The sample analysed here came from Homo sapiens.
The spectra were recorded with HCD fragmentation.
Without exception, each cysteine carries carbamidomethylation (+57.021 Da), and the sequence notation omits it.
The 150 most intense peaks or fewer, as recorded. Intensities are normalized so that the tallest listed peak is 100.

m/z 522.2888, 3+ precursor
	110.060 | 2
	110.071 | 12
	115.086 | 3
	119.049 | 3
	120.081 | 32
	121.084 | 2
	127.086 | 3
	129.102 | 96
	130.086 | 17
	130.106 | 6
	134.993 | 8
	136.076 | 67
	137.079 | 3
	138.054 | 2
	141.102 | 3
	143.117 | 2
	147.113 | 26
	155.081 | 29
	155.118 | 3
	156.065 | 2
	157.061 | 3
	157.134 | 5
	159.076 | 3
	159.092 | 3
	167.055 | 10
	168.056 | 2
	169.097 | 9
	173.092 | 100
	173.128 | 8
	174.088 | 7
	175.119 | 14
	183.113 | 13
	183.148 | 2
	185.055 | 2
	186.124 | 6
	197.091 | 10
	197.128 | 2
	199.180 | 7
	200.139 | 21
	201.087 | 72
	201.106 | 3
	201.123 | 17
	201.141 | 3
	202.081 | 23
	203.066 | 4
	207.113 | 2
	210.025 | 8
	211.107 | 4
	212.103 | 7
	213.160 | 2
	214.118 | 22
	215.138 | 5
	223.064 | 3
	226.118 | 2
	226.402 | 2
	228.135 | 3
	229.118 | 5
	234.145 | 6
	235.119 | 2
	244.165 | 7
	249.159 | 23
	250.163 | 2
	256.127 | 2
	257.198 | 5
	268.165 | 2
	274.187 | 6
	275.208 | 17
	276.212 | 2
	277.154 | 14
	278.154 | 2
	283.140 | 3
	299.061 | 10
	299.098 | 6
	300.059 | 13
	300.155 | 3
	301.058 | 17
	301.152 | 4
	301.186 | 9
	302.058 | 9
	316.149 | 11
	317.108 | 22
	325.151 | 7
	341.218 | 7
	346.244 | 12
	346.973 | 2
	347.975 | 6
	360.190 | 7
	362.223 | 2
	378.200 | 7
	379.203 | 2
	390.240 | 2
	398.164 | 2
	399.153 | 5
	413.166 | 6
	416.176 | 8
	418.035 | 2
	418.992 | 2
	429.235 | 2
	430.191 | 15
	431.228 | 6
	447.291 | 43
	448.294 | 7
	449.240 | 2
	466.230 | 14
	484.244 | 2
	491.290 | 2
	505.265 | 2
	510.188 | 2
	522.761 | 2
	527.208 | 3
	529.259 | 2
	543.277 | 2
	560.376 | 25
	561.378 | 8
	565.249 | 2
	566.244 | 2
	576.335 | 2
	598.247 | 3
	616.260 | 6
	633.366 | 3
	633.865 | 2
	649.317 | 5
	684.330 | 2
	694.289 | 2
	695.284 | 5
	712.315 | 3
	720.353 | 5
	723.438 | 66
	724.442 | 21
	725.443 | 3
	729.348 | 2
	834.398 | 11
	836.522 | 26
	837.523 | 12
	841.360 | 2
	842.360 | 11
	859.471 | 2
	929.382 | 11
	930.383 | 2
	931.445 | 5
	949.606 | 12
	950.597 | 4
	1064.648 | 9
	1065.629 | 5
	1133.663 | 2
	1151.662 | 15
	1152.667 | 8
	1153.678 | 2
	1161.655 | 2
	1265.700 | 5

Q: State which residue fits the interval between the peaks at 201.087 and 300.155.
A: The residue matching the gap of 99.068 is valine (V), residue mass 99.068.

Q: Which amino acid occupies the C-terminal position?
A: The residue is lysine (K).

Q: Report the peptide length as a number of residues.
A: 14 residues.

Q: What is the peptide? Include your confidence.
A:
#1 AEVNSDLIYITAKK | 99%

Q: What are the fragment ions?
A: 129.102: y1-18; 130.086: y1-17; 130.106: y1-18 13C; 136.076: Imm-Y; 137.079: Imm-Y 13C; 147.113: y1; 173.092: a2; 174.088: NS-28 internal; 185.055: SD-18 internal; 186.124: VN-28 internal; 197.128: IT-18 internal; 200.139: AK internal; 201.087: b2; 201.123: EV-28 internal; 202.081: NS internal; 203.066: SD internal; 211.107: EV-18 internal; 214.118: VN internal; 215.138: IT internal; 229.118: EV internal; 249.159: IY-28 internal; 250.163: IY-28 internal 13C; 257.198: y2-18; 275.208: y2; 276.212: y2 13C; 277.154: IY internal; 278.154: IY internal 13C; 283.140: VNS-18 internal; 299.098: NSD-18 internal; 300.155: b3; 301.152: VNS internal; 301.186: TAK internal; 316.149: SDL internal; 317.108: NSD internal; 346.244: y3; 360.190: YIT-18 internal; 362.223: y6^2; 378.200: YIT internal; 379.203: YIT internal 13C; 390.240: LIY internal; 416.176: VNSD internal; 429.235: SDLI internal; 430.191: EVNS internal; 447.291: y4; 448.294: y4 13C; 449.240: YITA internal; 505.265: DLIY internal; 560.376: y5; 561.378: y5 13C; 576.335: y10^2; 598.247: b6-18; 616.260: b6; 712.315: b7-17; 723.438: y6; 724.442: y6 13C; 725.443: y6 13C2; 836.522: y7; 837.523: y7 13C; 949.606: y8; 1133.663: y10-18; 1151.662: y10; 1152.667: y10 13C; 1153.678: y10 13C2; 1265.700: y11